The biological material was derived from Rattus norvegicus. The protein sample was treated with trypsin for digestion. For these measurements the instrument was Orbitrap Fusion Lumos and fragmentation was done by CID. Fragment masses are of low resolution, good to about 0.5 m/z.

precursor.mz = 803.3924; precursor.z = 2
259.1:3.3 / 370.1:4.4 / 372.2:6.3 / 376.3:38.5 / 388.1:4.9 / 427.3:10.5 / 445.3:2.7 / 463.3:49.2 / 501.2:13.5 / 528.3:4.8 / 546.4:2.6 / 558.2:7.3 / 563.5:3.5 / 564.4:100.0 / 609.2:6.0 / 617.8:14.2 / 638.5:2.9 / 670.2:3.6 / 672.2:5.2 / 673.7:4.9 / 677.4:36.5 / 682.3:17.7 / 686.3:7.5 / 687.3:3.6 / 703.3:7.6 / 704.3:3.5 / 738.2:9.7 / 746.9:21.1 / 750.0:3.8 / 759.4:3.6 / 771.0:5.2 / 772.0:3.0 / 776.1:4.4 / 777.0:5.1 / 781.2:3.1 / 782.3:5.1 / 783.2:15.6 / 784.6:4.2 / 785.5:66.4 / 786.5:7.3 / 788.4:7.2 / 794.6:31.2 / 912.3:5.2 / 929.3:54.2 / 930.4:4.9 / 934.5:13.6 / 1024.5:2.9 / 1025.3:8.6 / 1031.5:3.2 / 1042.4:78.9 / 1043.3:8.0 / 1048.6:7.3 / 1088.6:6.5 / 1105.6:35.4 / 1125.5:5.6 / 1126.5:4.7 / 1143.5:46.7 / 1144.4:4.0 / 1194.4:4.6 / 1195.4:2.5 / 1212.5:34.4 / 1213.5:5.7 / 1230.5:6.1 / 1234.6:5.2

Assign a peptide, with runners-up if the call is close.
[+42.0106]-AEEEGNQEITSK[+229.1629] 0.99

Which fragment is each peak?
376.3 = y1, 463.3 = y2, 564.4 = y3, 677.4 = y4, 934.5 = y6, 1048.6 = y7, 1105.6 = y8, 1234.6 = y9, 617.8 = y9 2+, 682.3 = y10 2+, 746.9 = y11 2+, 372.2 = b3, 501.2 = b4, 558.2 = b5, 672.2 = b6, 929.3 = b8, 1042.4 = b9, 1143.5 = b10, 1230.5 = b11, 445.3 = y2-H2O, 546.4 = y3-H2O, 788.4 = y5-H2O, 1031.5 = y7-NH3, 1088.6 = y8-NH3, 782.3 = b7-H2O, 783.2 = b7-NH3, 912.3 = b8-NH3, 1024.5 = b9-H2O, 1025.3 = b9-NH3, 1125.5 = b10-H2O, 1212.5 = b11-H2O, 794.6 = p-H2O 2+, 930.4 = b8 isotope, 1043.3 = b9 isotope, 1144.4 = b10 isotope

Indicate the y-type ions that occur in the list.
y1, y2, y3, y4, y6, y7, y8, y9, y10 and y11.